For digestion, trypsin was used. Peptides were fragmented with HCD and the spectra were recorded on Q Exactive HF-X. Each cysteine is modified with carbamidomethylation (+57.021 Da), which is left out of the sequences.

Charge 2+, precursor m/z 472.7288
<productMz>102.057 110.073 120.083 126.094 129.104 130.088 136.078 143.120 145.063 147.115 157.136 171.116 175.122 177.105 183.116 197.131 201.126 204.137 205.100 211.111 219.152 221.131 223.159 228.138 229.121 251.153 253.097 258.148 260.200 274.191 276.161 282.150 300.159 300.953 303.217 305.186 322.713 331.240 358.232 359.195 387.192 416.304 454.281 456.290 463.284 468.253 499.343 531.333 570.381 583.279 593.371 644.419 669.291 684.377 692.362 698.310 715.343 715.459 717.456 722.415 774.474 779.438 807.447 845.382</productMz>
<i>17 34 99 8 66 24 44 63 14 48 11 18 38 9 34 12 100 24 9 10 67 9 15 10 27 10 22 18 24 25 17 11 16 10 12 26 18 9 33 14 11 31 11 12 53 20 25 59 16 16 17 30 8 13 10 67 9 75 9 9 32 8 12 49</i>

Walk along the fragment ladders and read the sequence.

Taking the precursor at m/z 472.7288 with its charge of 2+, we get a neutral mass of 943.443 Da.

Here is the y series, read from the C-terminus and starting from water plus a proton (19.018):
y1 147.115: +128.097 = K
y2 204.137: +57.022 = G
y3 305.186: +101.049 = T
y4 468.253: +163.067 = Y
y5 583.279: +115.026 = D
y6 698.310: +115.031 = D
y7 845.382: +147.072 = F
Last y ion to whole peptide (MH+): 99.07 = V

The matched sequence, VFDDYTGK, has a theoretical mass of 943.429 Da.

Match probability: 99%
Fragment matches: F immonium at 120.08 | y1-H2O at 129.10 | y1-NH3 at 130.09 | Y immonium at 136.08 | y1 at 147.12 | y2 at 204.14 | a2 at 219.15 | y3 at 305.19 | y4 at 468.25 | y5 at 583.28 | y6 at 698.31 | y7 at 845.38
Likely interfering peptide: EVALDIKR, 2+, precursor 472.29. Ions: y1 at 175.12 | b2 at 229.12 | b3 at 300.16 | y2 at 303.22 | y3 at 416.30 | y4 at 531.33 | y5 at 644.42 | y6 at 715.46